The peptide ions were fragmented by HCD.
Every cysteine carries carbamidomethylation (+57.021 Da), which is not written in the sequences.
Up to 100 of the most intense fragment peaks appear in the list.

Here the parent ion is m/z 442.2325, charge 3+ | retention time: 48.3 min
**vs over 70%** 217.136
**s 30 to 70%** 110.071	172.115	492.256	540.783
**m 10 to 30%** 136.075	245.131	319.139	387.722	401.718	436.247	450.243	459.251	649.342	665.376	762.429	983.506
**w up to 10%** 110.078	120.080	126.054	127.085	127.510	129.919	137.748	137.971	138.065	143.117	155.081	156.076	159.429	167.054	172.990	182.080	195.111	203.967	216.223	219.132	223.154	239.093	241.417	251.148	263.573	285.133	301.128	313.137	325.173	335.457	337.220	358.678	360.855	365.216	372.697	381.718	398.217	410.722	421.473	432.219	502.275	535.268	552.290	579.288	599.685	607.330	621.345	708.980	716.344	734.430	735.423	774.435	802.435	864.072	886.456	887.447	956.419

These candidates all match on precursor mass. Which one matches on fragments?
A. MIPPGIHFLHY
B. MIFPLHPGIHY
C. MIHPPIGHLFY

A
Matched b and y ions by option: 11 for A, 5 for B and 4 for C.

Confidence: 99%
Ion assignments:
* 182.080 = y1
* 319.139 = y2
* 432.219 = y3
* 579.288 = y4
* 716.344 = y5
* 358.678 = y5^2
* 886.456 = y7
* 983.506 = y8
* 492.256 = y8^2
* 540.783 = y9^2
* 360.855 = y9^3
* 245.131 = b2
* 301.128 = y2-H2O
* 217.136 = a2
* 127.085 = internal PG-CO
* 155.081 = internal PG
* 195.111 = internal PP
* 223.154 = internal IH-CO
* 251.148 = internal IH
* 285.133 = internal HF
* 365.216 = internal IPPG
* 398.217 = internal IHF
* 502.275 = internal PPGIH
* 552.290 = internal PGIHF
* 649.342 = internal PPGIHF
* 665.376 = internal PGIHFL
* 110.071 = immonium H
* 120.080 = immonium F
* 136.075 = immonium Y